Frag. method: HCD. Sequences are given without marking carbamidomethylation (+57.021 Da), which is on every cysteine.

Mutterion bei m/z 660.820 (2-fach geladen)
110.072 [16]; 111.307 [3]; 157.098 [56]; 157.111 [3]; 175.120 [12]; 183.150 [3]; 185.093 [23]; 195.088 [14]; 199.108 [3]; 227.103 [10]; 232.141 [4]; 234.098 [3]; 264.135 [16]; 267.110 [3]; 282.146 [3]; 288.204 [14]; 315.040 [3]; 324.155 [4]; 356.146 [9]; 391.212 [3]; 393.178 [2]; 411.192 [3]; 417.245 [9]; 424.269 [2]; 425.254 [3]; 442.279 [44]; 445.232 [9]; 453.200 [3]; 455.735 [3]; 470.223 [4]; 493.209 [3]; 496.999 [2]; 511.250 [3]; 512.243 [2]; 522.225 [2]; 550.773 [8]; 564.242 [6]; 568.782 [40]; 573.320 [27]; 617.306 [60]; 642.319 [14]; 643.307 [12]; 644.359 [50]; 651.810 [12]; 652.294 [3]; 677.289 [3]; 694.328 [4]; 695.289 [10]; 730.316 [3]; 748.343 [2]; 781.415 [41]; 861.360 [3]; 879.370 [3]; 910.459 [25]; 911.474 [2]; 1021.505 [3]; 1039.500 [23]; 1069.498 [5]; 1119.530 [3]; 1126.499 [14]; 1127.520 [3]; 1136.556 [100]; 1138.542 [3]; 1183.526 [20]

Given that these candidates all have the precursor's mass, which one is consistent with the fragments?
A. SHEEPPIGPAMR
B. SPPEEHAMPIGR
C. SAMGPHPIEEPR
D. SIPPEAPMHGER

Candidate B. Series b and y, matched ions: 4 for A, 18 for B, 2 for C and 3 for D.

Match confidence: fairly high, 90%
Labelled peaks:
1136.556 y10
617.306 y11^2
157.098 a2
644.359 y6
442.279 y4
781.415 y7
568.782 y10^2
573.320 y5
910.459 y8
185.093 b2
1039.500 y9
110.072 imm(H)
264.135 b3-18
175.120 y1
695.289 int. PEEHAM
227.103 int. PE
356.146 int. PEE
564.242 int. PEEHA
232.141 y2
324.155 int. PPE
677.289 b6
453.200 int. PPEE
730.316 b7-18
411.192 b4
879.370 b8
511.250 y9-18^2
282.146 b3
199.108 int. PE-28
157.111 y1-18
425.254 y4-17
455.735 y8^2
391.212 y7^2
493.209 int. PEEH
861.360 b8-18
267.110 int. EH
1119.530 y10-17
393.178 b4-18
522.225 b5-18
424.269 y4-18